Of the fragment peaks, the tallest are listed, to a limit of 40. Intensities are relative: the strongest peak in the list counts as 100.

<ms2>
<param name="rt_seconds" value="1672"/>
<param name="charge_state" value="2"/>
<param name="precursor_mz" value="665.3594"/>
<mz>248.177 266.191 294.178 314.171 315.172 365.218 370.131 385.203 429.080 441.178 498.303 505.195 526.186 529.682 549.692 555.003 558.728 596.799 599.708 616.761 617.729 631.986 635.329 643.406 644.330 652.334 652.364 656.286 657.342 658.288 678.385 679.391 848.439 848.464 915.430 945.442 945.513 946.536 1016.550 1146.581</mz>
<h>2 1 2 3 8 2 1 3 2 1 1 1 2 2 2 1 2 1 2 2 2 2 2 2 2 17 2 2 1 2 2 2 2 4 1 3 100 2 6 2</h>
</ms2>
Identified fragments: 314.17: b3, 365.22: APPV internal, 385.20: b4, 652.33: y6, 678.39: b7, 848.46: y8, 945.51: y9, 1016.55: y10
Best hit: AIEAPPVPPPGER [90%]
Mods: none | Monoisotopic mass: 1328.7089 Da | Share of listed intensity explained: 70% | Bonds covered: 4 of 12 | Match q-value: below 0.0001 | Organism: Caulobacter vibrioides | Residues the ladder does not order: A1-E3, P6-V7, P8-R13

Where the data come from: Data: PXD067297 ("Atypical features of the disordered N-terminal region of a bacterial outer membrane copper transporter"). The analysed material came from Caulobacter vibrioides NA1000. The sample: strain: NA1000; medium: PYE. The proteins underwent trypsin digestion. MS/MS acquired on timsTOF Pro.